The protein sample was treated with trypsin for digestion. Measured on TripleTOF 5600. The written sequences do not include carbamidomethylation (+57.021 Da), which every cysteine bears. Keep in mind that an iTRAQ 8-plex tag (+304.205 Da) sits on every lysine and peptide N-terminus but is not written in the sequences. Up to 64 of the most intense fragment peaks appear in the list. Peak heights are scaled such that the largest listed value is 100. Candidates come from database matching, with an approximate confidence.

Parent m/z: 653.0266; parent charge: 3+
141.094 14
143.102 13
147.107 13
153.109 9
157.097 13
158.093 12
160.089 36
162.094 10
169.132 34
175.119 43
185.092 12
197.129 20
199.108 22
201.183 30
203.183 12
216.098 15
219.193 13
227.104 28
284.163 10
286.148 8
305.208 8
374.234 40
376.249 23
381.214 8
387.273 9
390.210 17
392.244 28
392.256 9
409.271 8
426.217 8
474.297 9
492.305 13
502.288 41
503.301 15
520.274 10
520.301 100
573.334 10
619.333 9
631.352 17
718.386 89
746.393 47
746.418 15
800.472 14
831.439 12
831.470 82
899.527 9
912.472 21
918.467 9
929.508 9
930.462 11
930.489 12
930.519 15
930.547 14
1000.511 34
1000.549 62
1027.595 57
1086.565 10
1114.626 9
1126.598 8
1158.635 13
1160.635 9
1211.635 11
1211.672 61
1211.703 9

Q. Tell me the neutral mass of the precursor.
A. 1956.058 Da, from (m/z − 1.00728) × 3.

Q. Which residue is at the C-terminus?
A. R, arginine.

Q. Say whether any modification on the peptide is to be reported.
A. Nope.

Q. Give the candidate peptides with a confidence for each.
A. SQPEPSPVLSQLSQR
P(correct): 0.99

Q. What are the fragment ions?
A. 157.10 -> internal PS-CO; 158.09 -> y1-NH3; 169.13 -> internal PV-CO; 175.12 -> y1; 185.09 -> internal PS; 197.13 -> internal PV; 199.11 -> internal PE-CO; 216.10 -> internal SQ; 227.10 -> internal PE; 284.16 -> internal SPV; 286.15 -> y2-NH3; 381.21 -> internal PSPV; 390.21 -> y3; 392.24 -> b1; 492.31 -> a2; 502.29 -> b2-H2O; 503.30 -> y4; 520.30 -> b2; 631.35 -> y5; 718.39 -> y6; 746.39 -> b4; 831.47 -> y7; 912.47 -> b6-H2O; 930.49 -> b6; 930.55 -> y8; 1027.60 -> y9; 1114.63 -> y10; 1126.60 -> b8; 1211.67 -> y11
Likely also present: AENLGEVLR [z=2] - 387.27 -> y3; 573.33 -> y5; 619.33 -> b3; 929.51 -> y8